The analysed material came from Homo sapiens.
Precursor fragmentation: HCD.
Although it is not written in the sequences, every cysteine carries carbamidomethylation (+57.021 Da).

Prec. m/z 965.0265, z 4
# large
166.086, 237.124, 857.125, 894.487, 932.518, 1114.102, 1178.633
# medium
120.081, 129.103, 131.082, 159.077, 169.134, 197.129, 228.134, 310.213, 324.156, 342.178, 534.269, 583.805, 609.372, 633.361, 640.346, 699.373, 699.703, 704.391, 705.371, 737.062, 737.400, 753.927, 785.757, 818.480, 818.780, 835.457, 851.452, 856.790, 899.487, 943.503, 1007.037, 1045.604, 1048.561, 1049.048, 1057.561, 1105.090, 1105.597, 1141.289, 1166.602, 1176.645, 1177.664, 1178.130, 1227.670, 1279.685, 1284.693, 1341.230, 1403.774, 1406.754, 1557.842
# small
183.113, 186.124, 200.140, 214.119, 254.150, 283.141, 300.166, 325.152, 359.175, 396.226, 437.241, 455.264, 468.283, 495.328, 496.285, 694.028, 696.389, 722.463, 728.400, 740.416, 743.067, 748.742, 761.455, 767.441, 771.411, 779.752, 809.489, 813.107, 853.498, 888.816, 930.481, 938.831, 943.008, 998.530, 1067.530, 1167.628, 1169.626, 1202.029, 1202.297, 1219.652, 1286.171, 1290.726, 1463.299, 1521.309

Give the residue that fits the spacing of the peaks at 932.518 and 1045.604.
Observed 113.086, residue mass 113.084, matched to leucine or isoleucine (L/I).

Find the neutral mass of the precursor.
3856.077 Da, calculated as (m/z − 1.00728) × 4.

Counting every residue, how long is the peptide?
Residues: 34.

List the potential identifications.
1. KGIYSFSFHVIKVYQSQTIQVNLMLNGKPVISAF (prob. 99%)

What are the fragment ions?
166.086 -> y1; 1178.633 -> b20 2+ iso1; 894.487 -> b23 3+; 1114.102 -> b19 2+; 857.125 -> b22 3+ iso1; 932.518 -> y9; 237.124 -> y2; 120.081 -> F immonium; 1178.130 -> b20 2+; 633.361 -> y6; 1045.604 -> y10; 159.077 -> internal SA; 785.757 -> b20 3+; 197.129 -> internal PV; 1057.561 -> b18 2+; 1176.645 -> y11; 818.480 -> y8; 856.790 -> b22 3+; 1227.670 -> b21 2+; 1284.693 -> b22 2+; 324.156 -> y3; 899.487 -> b15 2+; 310.213 -> internal PVI; 169.134 -> internal PV-CO; 753.927 -> b13 2+; 1007.037 -> b17 2+; 818.780 -> b21 3+; 1105.597 -> b19-NH3 2+; 131.082 -> internal SA-CO; 1049.048 -> b18-NH3 2+; 1048.561 -> b18-H2O 2+; 1341.230 -> b23 2+; 583.805 -> b10 2+; 1279.685 -> b11; 705.371 -> b18 3+; 704.391 -> b12 2+; 342.178 -> internal QVN; 534.269 -> b9 2+; 228.134 -> internal QV; 835.457 -> b14 2+; 1406.754 -> b24 2+; 1166.602 -> b10; 1403.774 -> y13; 1105.090 -> b19-H2O 2+; 640.346 -> b11 2+; 943.503 -> b16 2+ iso1; 930.481 -> b8; 359.175 -> internal NLM; 437.241 -> y4; 743.067 -> b19 3+; 200.140 -> internal QV-CO; 943.008 -> b16 2+; 1463.299 -> b25 2+; 186.124 -> b2; 1169.626 -> b20-NH3 2+; 468.283 -> internal PVISA; 1067.530 -> b9; 214.119 -> internal VN; 300.166 -> internal NGK; 455.264 -> internal IQVN; 998.530 -> b17-NH3 2+; 761.455 -> y7

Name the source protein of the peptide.
Cerebellin-4 (CBLN4, Q9NTU7), residues 117 to 150.